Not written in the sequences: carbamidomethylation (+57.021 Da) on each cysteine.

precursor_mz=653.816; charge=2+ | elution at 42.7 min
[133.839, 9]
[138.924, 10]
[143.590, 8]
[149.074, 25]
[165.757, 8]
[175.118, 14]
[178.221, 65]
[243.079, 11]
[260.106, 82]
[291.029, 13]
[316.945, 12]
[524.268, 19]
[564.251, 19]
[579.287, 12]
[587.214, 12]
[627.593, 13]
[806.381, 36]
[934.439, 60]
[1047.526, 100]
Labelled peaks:
mz,ion
175.118,y1
243.079,b2-NH3
260.106,b2
524.268,y7(2+)
564.251,y4
579.287,y8-H2O(2+)
806.381,y5
934.439,y6
1047.526,y7
Candidate peptides: {"MQIQK[GG]EMER": "99%"}
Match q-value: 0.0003; From protein: Superkiller complex protein 2 (SKIC2, Q15477); Precursor neutral mass: 1305.617 Da

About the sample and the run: Origin (species): Homo sapiens. Recorded for this sample: strain: HEK293T; material: cells; genotype: mysterin RING finger mutant (H4014N) overexpression; extract: K-ε-GG ubiquitin remnant peptide enrichment. Enzyme: trypsin. Spectra were acquired by HCD fragmentation; the instrument was Orbitrap Fusion Lumos.